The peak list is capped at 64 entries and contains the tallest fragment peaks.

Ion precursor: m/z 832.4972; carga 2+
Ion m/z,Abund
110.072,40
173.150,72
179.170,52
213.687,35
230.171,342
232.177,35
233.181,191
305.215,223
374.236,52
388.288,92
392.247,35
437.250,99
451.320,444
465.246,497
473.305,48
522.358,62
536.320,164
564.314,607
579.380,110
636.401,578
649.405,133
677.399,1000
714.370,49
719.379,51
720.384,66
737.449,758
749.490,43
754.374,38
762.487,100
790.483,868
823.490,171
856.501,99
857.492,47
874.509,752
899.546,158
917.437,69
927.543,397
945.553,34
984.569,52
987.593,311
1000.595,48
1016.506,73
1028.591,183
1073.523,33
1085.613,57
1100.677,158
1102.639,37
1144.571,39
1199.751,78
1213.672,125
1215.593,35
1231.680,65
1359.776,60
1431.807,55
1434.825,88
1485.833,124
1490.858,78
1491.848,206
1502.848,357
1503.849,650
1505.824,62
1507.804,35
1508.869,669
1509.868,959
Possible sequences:
1. [TMTpro]-C[Carbamidomethyl]VLLHTGQK[TMTpro], 99%
PTMs: a TMTpro tag on the N-terminus, carbamidomethylation on C1 and a TMTpro tag on K9 | Calculated monoisotopic mass: 1662.9736 Da | Precursor mass error: +3.7 ppm | Cleavages seen: 8 of 8 | Protein's organism: Homo sapiens | Measured neutral mass: 1662.980 Da | Cleavage: one end was not made by the enzyme
Interpreted peaks: 110.072 = Imm-H; 305.215 = cleaved tag; 437.250 = a1; 451.320 = y1; 465.246 = b1; 536.320 = a2; 564.314 = b2; 579.380 = y2; 636.401 = y3; 649.405 = a3; 677.399 = b3; 737.449 = y4; 762.487 = a4; 790.483 = b4; 823.490 = prec-H2O++; 856.501 = y5-H2O; 874.509 = y5; 899.546 = a5; 927.543 = b5; 987.593 = y6; 1000.595 = a6; 1028.591 = b6; 1085.613 = b7; 1100.677 = y7; 1199.751 = y8; 1213.672 = b8

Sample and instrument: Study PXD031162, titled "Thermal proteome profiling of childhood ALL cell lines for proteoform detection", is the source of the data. Derived from Homo sapiens. Recorded for this sample: material: cells; health: childhood B cell precursor acute lymphoblastic leukemia; extract: soluble protein after heat treatment; fraction: 57. Digest: trypsin. Setup: Q Exactive HF, HCD.